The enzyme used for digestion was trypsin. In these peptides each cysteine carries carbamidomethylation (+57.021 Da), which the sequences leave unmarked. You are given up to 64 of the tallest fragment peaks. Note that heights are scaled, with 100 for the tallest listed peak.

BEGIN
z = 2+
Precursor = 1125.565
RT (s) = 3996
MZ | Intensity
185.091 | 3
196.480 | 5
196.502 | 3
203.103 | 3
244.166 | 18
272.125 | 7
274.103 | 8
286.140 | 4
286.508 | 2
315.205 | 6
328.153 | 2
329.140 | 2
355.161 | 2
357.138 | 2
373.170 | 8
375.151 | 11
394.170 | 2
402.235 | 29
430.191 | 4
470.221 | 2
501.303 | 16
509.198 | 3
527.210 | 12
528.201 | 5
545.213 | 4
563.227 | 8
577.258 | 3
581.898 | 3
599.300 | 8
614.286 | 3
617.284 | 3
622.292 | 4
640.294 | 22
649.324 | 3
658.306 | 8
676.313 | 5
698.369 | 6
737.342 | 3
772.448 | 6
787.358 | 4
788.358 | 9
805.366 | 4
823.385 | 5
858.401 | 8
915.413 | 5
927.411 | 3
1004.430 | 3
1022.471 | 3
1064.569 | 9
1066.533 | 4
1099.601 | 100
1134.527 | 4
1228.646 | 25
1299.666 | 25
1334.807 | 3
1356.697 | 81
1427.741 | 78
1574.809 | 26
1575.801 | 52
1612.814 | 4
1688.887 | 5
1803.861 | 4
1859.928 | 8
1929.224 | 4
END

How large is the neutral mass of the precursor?
Neutral mass: 2249.115 Da; formula: (m/z − 1.00728) × 2.

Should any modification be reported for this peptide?
No modifications to list.

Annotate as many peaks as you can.
ion	m/z
y11	1099.601
y14	1356.697
y15	1427.741
y4	402.235
y16	1574.809
y12	1228.646
y13	1299.666
y2	244.166
y5	501.303
TTGD internal	375.151
b6	563.227
TGD internal	274.103
b4-H2O	373.170
PTESAL internal	599.300
y19	1859.928
b7-H2O	658.306
b3-H2O	272.125
y8	772.448
y3	315.205
b8	823.385
b7	676.313
b6-H2O	545.213
GDL internal	286.140
b5-H2O	430.191
b8-H2O	805.366
b11	1022.471
TT-H2O internal	185.091
TT internal	203.103
GAEP internal	355.161
EPT internal	328.153

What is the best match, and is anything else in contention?
STTTGDLFAGAEPTESALVSAPK (0.99)

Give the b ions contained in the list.
b6, b7, b8 and b11.